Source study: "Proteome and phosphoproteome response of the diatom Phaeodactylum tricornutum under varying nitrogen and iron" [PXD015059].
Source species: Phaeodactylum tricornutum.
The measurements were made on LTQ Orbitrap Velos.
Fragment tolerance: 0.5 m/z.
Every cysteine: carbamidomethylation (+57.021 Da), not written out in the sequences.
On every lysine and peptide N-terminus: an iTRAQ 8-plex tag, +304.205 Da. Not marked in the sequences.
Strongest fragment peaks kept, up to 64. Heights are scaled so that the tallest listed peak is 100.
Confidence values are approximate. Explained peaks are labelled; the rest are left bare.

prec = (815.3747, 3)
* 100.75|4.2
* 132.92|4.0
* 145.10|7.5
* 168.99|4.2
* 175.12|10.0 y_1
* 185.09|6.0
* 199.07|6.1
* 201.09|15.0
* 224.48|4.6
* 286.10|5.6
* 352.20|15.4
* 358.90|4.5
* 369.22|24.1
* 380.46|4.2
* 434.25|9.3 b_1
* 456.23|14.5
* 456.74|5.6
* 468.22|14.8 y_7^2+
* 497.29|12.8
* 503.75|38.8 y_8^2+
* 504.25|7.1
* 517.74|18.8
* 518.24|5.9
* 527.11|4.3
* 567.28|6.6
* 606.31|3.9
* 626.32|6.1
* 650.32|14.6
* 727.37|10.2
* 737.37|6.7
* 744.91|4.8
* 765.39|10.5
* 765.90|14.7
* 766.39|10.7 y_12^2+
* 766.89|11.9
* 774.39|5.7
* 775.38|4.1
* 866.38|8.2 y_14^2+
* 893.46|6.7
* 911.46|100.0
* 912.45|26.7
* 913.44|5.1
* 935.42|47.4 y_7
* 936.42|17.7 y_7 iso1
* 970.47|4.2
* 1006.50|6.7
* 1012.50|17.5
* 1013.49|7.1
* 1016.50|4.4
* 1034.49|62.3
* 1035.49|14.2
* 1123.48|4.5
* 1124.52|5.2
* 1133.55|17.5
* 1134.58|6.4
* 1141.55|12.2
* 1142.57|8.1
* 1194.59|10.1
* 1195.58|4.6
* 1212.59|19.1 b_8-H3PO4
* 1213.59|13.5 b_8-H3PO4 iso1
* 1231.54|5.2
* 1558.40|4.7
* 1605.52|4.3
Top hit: EIS(+79.97)QARLQQAY(+79.97)ADMEAR, probable, 90%
Monoisotopic mass: 2443.0911 Da
Precursor error: +4.6 ppm
Stretches of unproven order: I2-S3, Q4-A5, R6-Q9, Y11-A16